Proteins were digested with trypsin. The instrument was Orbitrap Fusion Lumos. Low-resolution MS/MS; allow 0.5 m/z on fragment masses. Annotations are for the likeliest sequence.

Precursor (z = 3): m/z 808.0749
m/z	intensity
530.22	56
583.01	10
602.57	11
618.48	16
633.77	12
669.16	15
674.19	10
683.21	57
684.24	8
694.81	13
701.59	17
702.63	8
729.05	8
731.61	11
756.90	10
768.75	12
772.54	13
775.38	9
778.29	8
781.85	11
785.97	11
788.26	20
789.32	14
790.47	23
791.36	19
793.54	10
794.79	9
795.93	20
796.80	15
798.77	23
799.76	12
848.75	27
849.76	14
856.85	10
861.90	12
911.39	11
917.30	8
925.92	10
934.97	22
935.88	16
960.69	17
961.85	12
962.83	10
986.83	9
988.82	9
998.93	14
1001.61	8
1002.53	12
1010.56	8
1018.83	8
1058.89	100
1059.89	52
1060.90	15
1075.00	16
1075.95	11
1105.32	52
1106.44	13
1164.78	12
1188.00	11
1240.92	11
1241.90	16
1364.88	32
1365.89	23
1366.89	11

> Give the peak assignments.
y7 701.59, y8 848.75, y10 1058.89, y10²⁺ 530.22, y11 1188.00, b7 772.54, b10 1001.61, b11 1164.78, b11²⁺ 583.01, b12²⁺ 618.48, b13 1364.88, b13²⁺ 683.21, b14²⁺ 731.61, b15²⁺ 788.26, b16²⁺ 861.90, b20²⁺ 1075.00, b13-H2O²⁺ 674.19, y6 or b5 602.57, y18²⁺ or b17²⁺ 911.39, y8 iso1 849.76, y10 iso1 1059.89, b13 iso1 1365.89

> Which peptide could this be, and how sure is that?
FDAMHAVTGAYAEPIFVDVLGAK [99%]

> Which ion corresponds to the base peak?
m/z 1058.89 is due to y10, that is, the last 10 residues (PIFVDVLGAK), charge 1+.

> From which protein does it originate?
phosphoglucomutase (alpha-D-glucose-1,6-bisphosphate-dependent) (SELMODRAFT_81154, D8R0Q3), residues 223 to 245; the same sequence is also encoded elsewhere (other genes: 1).

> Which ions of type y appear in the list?
y7, y8, y10 and y11.

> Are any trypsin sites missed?
None were missed.